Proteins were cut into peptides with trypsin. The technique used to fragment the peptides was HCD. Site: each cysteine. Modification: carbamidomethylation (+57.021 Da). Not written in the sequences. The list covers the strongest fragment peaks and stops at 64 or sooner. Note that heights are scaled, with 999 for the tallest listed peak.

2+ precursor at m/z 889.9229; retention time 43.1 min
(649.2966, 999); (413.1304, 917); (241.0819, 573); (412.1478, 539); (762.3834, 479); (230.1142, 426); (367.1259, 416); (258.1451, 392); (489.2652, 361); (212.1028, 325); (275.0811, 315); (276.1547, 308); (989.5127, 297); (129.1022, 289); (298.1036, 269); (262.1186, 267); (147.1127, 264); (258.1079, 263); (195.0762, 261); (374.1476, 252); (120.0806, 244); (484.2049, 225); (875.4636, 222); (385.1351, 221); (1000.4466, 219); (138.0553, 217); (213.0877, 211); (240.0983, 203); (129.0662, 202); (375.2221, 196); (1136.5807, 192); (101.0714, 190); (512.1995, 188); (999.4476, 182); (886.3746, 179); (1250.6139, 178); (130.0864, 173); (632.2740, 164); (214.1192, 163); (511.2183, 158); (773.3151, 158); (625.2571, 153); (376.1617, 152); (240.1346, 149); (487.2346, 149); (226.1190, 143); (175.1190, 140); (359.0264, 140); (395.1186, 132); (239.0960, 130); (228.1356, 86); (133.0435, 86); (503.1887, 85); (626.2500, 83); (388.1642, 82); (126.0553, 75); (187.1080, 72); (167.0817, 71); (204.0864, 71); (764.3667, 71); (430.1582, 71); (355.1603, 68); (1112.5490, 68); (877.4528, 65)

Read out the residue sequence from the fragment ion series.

Converting the precursor at m/z 889.9229 (2+) to neutral mass gives 1777.831 Da.

Beginning at water plus a proton (19.018), read the y ions from the C-terminus:
y1 147.1127: +128.0949 = K
y2 276.1547: +129.0420 = E
y3 375.2221: +99.0674 = V
y4 489.2652: +114.0431 = N
y5 649.2966: +160.0314 = C(+57.02)
y6 762.3834: +113.0868 = L/I
y7 875.4636: +113.0802 = L/I
y8 989.5127: +114.0491 = N
y9 1136.5807: +147.0680 = F
y10 1250.6139: +114.0332 = N
Final y -> MH+: 528.22 = a stretch of undetermined residues

Here is the b series, read from the N-terminus and starting from a proton (1.007):
b2 258.1079: +257.1006 = a gap that could be A + W, or C(+57.02) + P, or E + Q
b4 430.1582: +172.0503 = a gap that could be D + G

Across the two ladders, b 430.1582 to the complement of y 1250.6139: 99.07 = V

So far the sequence reads [gap 257.1006][gap 172.0503]VNFNLLCNVEK, with masses in place of the unread parts. L stands for leucine or isoleucine, which have the same mass.

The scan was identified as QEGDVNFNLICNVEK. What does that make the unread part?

The gap of 257.1006 is QE, calculated 257.101.
The gap of 172.0503 is GD, calculated 172.048.
The peptide's calculated mass is 1777.830 Da.

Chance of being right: 99%
Labelled peaks: 147.1127 (y1), 276.1547 (y2), 375.2221 (y3), 489.2652 (y4), 649.2966 (y5), 762.3834 (y6), 875.4636 (y7), 989.5127 (y8), 1136.5807 (y9), 1250.6139 (y10), 258.1079 (b2), 430.1582 (b4), 129.1022 (y1-H2O), 130.0864 (y1-NH3), 258.1451 (y2-H2O), 632.2740 (y5-NH3), 240.0983 (b2-H2O), 241.0819 (b2-NH3), 298.1036 (b3-NH3), 412.1478 (b4-H2O), 413.1304 (b4-NH3), 511.2183 (b5-H2O), 512.1995 (b5-NH3), 625.2571 (b6-H2O), 626.2500 (b6-NH3), 773.3151 (b7-NH3), 886.3746 (b8-H2O), 999.4476 (b9-H2O), 1000.4466 (b9-NH3), 1112.5490 (b10-H2O), 101.0714 (a1), 230.1142 (a2), 214.1192 (int(VN)), 228.1356 (int(NL)), 262.1186 (int(NF)), 275.0811 (int(CN)), 374.1476 (int(CNV)), 376.1617 (int(NFN)), 388.1642 (int(ICN)), 487.2346 (int(ICNV)), 503.1887 (int(CNVE)), 120.0806 (immonium F), 133.0435 (immonium C(cam))